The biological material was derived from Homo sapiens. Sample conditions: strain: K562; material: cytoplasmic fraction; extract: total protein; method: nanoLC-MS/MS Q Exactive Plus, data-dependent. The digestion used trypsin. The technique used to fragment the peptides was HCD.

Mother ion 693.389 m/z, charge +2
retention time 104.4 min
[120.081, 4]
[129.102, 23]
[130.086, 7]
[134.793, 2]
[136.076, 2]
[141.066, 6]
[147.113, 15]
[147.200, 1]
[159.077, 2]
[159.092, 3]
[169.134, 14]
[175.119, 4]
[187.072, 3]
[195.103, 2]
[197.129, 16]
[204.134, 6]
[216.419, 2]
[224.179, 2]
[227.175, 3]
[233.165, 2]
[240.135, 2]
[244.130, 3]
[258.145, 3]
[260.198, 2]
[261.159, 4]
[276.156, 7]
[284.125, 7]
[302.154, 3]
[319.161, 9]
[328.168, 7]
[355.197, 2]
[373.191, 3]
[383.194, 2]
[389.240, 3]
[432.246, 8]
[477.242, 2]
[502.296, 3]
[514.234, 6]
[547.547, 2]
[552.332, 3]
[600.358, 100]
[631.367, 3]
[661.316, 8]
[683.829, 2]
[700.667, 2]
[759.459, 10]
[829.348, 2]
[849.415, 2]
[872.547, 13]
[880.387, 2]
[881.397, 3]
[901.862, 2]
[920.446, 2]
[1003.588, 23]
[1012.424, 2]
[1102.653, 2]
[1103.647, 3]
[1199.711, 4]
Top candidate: ADPVMIKEILEK (prob. 0.99)
Formula: C62H108N14O19S; Calculated mass: 1384.7636 Da; Intensity explained: 72%; Bond coverage: 9 of 11; From protein: Glutamyl-tRNA(Gln) amidotransferase subunit B, mitochondrial (GATB, O75879); Residues whose order the peaks leave open: A1-D2, E8-I9
Interpreted peaks: 129.10 [y1-H2O], 130.09 [y1-NH3], 147.11 [y1], 159.08 [a2], 169.13 [int PV-CO], 187.07 [b2], 197.13 [int PV], 227.18 [int IL], 258.15 [y2-H2O], 276.16 [y2], 284.13 [b3], 328.17 [int PVM], 355.20 [a4], 383.19 [b4], 389.24 [y3], 502.30 [y8++], 514.23 [b5], 600.36 [y10++], 631.37 [y5], 759.46 [y6], 872.55 [y7], 1003.59 [y8], 1102.65 [y9], 1199.71 [y10]